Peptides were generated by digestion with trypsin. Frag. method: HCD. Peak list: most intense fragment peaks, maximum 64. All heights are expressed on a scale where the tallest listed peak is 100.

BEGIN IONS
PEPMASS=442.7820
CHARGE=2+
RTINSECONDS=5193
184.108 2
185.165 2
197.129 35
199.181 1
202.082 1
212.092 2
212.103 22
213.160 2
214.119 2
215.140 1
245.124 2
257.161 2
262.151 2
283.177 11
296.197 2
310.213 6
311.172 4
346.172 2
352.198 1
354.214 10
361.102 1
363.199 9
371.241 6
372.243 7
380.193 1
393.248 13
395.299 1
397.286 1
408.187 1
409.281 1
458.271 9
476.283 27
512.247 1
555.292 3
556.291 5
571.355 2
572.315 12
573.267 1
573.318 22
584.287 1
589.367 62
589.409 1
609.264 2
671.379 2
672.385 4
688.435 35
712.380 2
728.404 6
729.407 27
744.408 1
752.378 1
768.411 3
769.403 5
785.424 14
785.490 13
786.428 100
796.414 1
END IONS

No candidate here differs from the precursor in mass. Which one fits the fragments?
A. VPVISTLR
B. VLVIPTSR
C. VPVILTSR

VPVILTSR, option C. How many b and y ions match? 8 for A, 5 for B and 10 for C.

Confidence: high, 99%
Marked peaks:
185.165	VI-CO internal
197.129	b2
213.160	VI internal
215.140	LT internal
245.124	y2-NH3
262.151	y2
296.197	b3
310.213	PVI internal
346.172	y3-NH3
363.199	y3
393.248	y7++
409.281	b4
458.271	y4-H2O
476.283	y4
571.355	y5-H2O
589.367	y5
688.435	y6
785.490	y7